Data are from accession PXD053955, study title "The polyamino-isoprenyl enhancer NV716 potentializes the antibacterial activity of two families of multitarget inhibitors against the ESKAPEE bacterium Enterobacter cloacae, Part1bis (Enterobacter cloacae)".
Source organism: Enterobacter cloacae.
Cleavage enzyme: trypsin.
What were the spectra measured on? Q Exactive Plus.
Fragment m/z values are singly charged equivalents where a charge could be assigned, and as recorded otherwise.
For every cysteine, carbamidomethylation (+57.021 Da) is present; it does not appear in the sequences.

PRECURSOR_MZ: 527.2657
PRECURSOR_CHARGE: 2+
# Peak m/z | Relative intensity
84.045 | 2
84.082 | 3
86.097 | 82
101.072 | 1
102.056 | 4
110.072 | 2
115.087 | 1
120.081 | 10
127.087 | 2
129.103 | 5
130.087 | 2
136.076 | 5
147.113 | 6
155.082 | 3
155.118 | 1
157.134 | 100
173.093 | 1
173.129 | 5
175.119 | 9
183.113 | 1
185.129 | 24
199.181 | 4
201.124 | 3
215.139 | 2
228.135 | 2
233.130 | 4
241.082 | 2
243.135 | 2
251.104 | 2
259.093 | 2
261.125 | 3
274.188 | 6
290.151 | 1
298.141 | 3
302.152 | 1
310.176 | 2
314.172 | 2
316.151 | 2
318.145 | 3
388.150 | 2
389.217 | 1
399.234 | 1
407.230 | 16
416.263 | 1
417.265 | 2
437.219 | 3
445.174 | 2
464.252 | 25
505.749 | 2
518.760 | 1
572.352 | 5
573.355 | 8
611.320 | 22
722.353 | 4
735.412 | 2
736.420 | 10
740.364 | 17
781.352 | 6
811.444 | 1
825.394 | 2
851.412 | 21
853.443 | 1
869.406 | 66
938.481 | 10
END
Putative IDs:
1. AIEEFGPYK (0.99)
Mods: none | Elemental formula: C50H72N10O15 | Mass error: -1.0 ppm | Matched intensity: 77% | Bonds covered: 7 of 8 | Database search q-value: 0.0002 | Observed mass: 1052.517 Da | Order not shown by the fragments: A1-I2
Peak assignments: 84.045 is E-H2O immonium; 84.082 is K-NH3 immonium; 86.097 is L/I immonium; 102.056 is E immonium; 120.081 is F immonium; 127.087 is int. GP-CO; 129.103 is y(1)-H2O+; 130.087 is y(1)-NH3+; 136.076 is Y immonium; 147.113 is y(1)+; 155.082 is int. GP; 157.134 is a(2)+; 185.129 is b(2)+; 215.139 is int. IE-CO; 233.130 is int. PY-CO; 241.082 is int. EE-H2O; 243.135 is int. IE; 259.093 is int. EE; 261.125 is int. PY; 302.152 is int. FGP; 310.176 is y(2)+; 314.172 is b(3)+; 318.145 is int. GPY; 389.217 is y(3)-H2O+; 407.230 is y(3)+; 464.252 is y(4)+; 518.760 is p-NH3++; 611.320 is y(5)+; 722.353 is y(6)-H2O+; 740.364 is y(6)+; 869.406 is y(7)+